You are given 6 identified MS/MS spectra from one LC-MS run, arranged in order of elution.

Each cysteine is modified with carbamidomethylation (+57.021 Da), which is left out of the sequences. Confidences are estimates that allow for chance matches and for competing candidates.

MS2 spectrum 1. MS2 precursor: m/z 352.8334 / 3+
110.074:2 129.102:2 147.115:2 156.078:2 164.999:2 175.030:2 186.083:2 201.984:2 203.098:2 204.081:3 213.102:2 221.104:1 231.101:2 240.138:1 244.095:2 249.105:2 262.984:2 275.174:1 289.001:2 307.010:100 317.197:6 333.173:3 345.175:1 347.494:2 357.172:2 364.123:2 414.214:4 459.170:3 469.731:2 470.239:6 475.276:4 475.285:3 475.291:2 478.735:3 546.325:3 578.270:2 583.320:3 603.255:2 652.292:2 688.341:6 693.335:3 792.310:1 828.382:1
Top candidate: TENELHGEK
Certainty: 0.90
Error: -9.4 ppm
Identified fragments:
m/z 147.115: y1
m/z 333.173: y3
m/z 470.239: y4
m/z 583.320: y5
m/z 231.101: b2
m/z 129.102: y1-H2O
m/z 110.074: imm. H

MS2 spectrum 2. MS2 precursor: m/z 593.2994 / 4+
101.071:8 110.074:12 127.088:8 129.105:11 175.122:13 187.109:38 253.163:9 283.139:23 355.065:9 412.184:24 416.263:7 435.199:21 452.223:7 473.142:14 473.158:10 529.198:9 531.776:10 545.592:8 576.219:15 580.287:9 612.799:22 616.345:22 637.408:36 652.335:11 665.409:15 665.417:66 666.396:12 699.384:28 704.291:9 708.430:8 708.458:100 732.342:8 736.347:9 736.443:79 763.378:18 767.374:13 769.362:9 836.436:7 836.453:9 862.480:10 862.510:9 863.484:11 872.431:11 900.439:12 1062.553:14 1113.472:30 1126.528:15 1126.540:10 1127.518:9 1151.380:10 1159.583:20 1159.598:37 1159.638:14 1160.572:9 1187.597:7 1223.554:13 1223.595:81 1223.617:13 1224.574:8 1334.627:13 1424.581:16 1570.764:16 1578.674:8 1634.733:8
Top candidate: LRPGLGAAPGQEPPEHM(ox)AELQR
Certainty: 0.90
Error: -9.5 ppm
Identified fragments:
m/z 175.122: y1
m/z 416.263: y3
m/z 616.345: y5
m/z 763.378: y6
m/z 900.439: y7
m/z 1126.528: y9
m/z 1223.595: y10
m/z 769.362: y13^2
m/z 1634.733: y14
m/z 545.592: y14^3
m/z 665.409: b7
m/z 736.443: b8
m/z 699.384: y6-CH4SO
m/z 836.436: y7-CH4SO
m/z 1159.583: y10-CH4SO
m/z 1334.627: y11-H2O
m/z 732.342: y12-NH3^2
m/z 1570.764: y14-CH4SO
m/z 253.163: b2-NH3
m/z 127.088: b2-NH3^2
m/z 708.458: a8
m/z 283.139: int PGQ
m/z 412.184: int PGQE
m/z 101.071: imm. Q
m/z 110.074: imm. H

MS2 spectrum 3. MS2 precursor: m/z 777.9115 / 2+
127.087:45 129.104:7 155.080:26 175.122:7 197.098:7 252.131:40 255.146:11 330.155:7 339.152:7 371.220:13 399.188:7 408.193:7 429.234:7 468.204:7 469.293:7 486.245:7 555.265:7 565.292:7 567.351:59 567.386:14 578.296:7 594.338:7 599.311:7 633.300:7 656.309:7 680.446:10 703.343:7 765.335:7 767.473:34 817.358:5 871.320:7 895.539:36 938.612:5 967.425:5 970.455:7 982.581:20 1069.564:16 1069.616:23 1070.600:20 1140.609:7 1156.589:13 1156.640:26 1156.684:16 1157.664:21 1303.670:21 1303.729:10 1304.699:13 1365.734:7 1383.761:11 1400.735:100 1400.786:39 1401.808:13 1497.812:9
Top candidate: GPPFSSSQSIPVVPR
Certainty: 0.99
Error: -7.5 ppm
Identified fragments:
m/z 175.122: y1
m/z 567.351: y5
m/z 680.446: y6
m/z 767.473: y7
m/z 895.539: y8
m/z 982.581: y9
m/z 1069.616: y10
m/z 1156.640: y11
m/z 1400.735: y13
m/z 1497.812: y14
m/z 155.080: b2
m/z 252.131: b3
m/z 255.146: y2-NH3
m/z 555.265: b6-H2O
m/z 970.455: b10-H2O
m/z 127.087: a2

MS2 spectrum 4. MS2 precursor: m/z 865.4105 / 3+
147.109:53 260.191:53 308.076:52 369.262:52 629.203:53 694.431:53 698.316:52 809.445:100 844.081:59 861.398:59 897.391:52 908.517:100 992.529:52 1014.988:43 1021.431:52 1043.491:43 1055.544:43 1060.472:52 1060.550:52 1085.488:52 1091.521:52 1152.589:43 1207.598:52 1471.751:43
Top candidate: LVRPEVDVM(ox)CTAFHDNEGTFLK
Certainty: 0.90
Error: -8.0 ppm
Identified fragments:
m/z 1207.598: y10
m/z 369.262: b3
m/z 694.431: b6
m/z 809.445: b7
m/z 908.517: b8
m/z 1055.544: b9
m/z 1043.491: y9-NH3
m/z 1085.488: b19-H2O^2
m/z 844.081: parent-CH4SO^3

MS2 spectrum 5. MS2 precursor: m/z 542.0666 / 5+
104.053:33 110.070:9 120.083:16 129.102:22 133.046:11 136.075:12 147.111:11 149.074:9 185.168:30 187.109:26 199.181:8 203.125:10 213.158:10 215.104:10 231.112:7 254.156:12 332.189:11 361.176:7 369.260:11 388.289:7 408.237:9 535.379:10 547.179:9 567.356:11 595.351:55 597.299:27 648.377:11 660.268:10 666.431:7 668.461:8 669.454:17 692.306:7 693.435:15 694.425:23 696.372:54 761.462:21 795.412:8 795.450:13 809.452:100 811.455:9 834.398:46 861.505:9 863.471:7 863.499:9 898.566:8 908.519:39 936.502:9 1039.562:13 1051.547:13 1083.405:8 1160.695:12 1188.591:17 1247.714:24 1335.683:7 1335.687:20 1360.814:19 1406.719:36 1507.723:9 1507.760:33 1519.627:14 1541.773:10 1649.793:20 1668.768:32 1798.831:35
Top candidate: LVRPEVDVMCTAFHDNEGTFLKK
Certainty: 0.99
Error: -12.5 ppm
Identified fragments:
m/z 147.111: y1
m/z 388.289: y3
m/z 693.435: y6
m/z 936.502: y8
m/z 1051.547: y9
m/z 1188.591: y10
m/z 1335.683: y11
m/z 1406.719: y12
m/z 1507.760: y13
m/z 834.398: y14^2
m/z 1798.831: y15
m/z 213.158: b2
m/z 369.260: b3
m/z 595.351: b5
m/z 694.425: b6
m/z 809.452: b7
m/z 908.519: b8
m/z 1039.562: b9
m/z 129.102: y1-H2O
m/z 1649.793: y14-H2O
m/z 185.168: a2
m/z 666.431: a6
m/z 187.109: int VD-CO
m/z 215.104: int VD
m/z 104.053: imm. M
m/z 110.070: imm. H
m/z 120.083: imm. F

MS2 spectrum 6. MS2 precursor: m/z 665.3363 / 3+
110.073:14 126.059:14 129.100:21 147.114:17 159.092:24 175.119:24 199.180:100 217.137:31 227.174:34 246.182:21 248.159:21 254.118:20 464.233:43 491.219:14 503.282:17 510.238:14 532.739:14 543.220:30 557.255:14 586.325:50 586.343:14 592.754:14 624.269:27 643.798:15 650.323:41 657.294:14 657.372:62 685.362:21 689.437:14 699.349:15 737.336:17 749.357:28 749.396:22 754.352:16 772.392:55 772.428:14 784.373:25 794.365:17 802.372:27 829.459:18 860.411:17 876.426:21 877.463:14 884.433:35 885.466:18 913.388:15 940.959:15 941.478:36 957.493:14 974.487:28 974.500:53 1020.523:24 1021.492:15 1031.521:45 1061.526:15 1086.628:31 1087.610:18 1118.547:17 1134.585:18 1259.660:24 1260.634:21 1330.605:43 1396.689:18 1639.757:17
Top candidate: IIEELHDLGPQVWSETK
Certainty: 0.99
Error: -14.3 ppm
Identified fragments:
m/z 147.114: y1
m/z 248.159: y2
m/z 464.233: y4
m/z 650.323: y5
m/z 749.396: y6
m/z 974.500: y8
m/z 1031.521: y9
m/z 1396.689: y12
m/z 884.433: y15^2
m/z 940.959: y16^2
m/z 227.174: b2
m/z 1020.523: b9
m/z 860.411: y7-NH3
m/z 199.180: a2
m/z 110.073: imm. H
m/z 159.092: imm. W

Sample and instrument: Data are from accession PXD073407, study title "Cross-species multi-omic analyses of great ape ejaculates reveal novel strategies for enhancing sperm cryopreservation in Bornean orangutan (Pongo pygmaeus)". Species listed for the study: Pan troglodytes and Pongo pygmaeus. The sample: material: seminal plasma. Protein cleavage by trypsin. Source instrument: Orbitrap Fusion.